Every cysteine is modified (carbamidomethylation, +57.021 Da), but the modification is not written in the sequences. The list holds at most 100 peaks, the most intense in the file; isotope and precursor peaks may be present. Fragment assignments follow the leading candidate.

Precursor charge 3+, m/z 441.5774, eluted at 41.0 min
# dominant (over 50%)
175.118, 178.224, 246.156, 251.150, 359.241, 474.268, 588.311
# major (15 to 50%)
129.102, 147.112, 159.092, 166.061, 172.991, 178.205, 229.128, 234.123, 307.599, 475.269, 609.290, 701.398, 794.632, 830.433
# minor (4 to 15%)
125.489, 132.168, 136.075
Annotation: 474.268 = y_4; 359.241 = y_3; 588.311 = y_5; 251.150 = b_2; 175.118 = y_1; 246.156 = y_2; 701.398 = y_6; 475.269 = y_4 isotope; 830.433 = y_7; 229.128 = y_2-NH3
Leading candidate: IHK[GG]ELNDLAR, probability 0.99
Modified residues: a diglycine remnant of ubiquitin on K3
Monoisotopic mass: 1321.7102 Da
Mass error: +0.1 ppm
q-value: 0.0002
Measured neutral mass: 1321.710 Da

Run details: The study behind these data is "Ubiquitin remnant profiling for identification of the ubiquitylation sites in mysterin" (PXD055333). This one is from Homo sapiens. Conditions of this sample: strain: HEK293T; material: cells; genotype: mysterin RING finger and RZ finger mutant (H4014N/H4509A) overexpression; extract: K-ε-GG ubiquitin remnant peptide enrichment. Cleaved with trypsin. Fragmentation by HCD; spectra measured on Orbitrap Fusion Lumos.